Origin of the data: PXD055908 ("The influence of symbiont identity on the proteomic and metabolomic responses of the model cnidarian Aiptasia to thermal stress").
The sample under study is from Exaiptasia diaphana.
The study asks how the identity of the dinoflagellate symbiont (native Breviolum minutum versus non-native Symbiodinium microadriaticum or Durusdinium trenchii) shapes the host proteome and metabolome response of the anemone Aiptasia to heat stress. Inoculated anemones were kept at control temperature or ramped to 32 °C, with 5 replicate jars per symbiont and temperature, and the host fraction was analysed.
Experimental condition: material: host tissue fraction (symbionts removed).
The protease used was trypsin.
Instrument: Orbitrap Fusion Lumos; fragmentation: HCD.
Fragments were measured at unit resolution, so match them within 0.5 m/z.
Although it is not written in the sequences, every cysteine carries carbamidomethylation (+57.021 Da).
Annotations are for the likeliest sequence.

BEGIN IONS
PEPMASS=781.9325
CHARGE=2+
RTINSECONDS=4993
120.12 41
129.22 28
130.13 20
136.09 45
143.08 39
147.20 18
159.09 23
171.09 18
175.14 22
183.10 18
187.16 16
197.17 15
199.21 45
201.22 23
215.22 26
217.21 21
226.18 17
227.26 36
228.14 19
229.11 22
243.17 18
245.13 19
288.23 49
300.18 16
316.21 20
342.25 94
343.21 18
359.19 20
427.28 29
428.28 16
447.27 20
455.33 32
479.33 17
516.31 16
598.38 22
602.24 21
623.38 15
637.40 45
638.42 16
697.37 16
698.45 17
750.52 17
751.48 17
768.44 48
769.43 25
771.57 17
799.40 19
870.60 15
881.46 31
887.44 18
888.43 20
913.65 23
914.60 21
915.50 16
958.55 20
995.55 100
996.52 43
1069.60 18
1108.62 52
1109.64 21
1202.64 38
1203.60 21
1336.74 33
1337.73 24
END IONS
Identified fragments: 175.14 is y1 | 288.23 is y2 | 637.40 is y5 | 768.44 is y6 | 881.46 is y7 | 995.55 is y8 | 1108.62 is y9 | 1336.74 is y11 | 227.26 is b2 | 342.25 is b3 | 455.33 is b4 | 199.21 is a2 | 427.28 is a4 | 136.09 is imm(Y) | 638.42 is y5 isotope | 769.43 is y6 isotope | 996.52 is y8 isotope | 1109.64 is y9 isotope | 1337.73 is y11 isotope
Putative IDs:
1) ILDLINLMAYDLR [firm]
Mods: none; Molecular formula: C71H119N17O20S; Matched intensity: 46%; Backbone bonds with an ion: 9 of 12; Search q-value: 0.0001; Neutral mass: 1561.850 Da; Residues the ladder does not order: A9-D11